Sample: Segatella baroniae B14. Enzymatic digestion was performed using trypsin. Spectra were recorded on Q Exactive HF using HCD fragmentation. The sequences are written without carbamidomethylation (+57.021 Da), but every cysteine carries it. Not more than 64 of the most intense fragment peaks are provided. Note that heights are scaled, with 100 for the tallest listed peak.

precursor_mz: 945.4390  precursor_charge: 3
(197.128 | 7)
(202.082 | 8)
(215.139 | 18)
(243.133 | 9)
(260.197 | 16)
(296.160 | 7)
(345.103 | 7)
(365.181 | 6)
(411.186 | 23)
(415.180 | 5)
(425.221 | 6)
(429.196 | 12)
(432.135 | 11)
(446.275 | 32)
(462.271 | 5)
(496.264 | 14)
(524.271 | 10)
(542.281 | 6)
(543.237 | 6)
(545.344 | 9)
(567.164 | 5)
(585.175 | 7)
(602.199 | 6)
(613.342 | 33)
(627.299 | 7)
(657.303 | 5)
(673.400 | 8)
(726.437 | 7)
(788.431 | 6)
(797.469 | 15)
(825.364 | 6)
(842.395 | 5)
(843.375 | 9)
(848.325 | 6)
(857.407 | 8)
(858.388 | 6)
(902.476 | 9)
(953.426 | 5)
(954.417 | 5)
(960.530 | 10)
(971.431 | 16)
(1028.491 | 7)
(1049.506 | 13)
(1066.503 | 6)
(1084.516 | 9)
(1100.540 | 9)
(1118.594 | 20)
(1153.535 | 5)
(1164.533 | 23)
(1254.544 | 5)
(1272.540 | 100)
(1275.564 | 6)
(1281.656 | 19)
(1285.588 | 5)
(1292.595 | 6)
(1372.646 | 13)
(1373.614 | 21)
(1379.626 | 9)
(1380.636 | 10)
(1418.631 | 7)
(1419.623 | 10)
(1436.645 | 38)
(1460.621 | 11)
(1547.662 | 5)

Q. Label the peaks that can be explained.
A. 260.197 is y2, 446.275 is y3, 545.344 is y4, 673.400 is y5, 788.431 is y6, 902.476 is y7, 1049.506 is y8, 1164.533 is y9, 1292.595 is y10, 1379.626 is y11, 1436.645 is y12, 243.133 is b2, 429.196 is b4, 542.281 is b5, 657.303 is b6, 843.375 is b8, 971.431 is b9, 1084.516 is b10, 1285.588 is b12, 1100.540 is y9-64, 1275.564 is y10-17, 1372.646 is y12-64, 1418.631 is y12-18, 1419.623 is y12-17, 296.160 is b3-18, 411.186 is b4-18, 524.271 is b5-18, 825.364 is b8-18, 953.426 is b9-18, 1066.503 is b10-18, 1153.535 is b11-18, 215.139 is a2, 202.082 is int(SN), 415.180 is int(ADID), 1380.636 is y11 M+1

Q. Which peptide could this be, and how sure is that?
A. ELADIDGEQLSNIGSQDM[+15.9949]NDQVWLK (0.99)

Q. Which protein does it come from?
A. Putative L-asparaginase (PBR_1713, D8DV97), residues 65 to 89.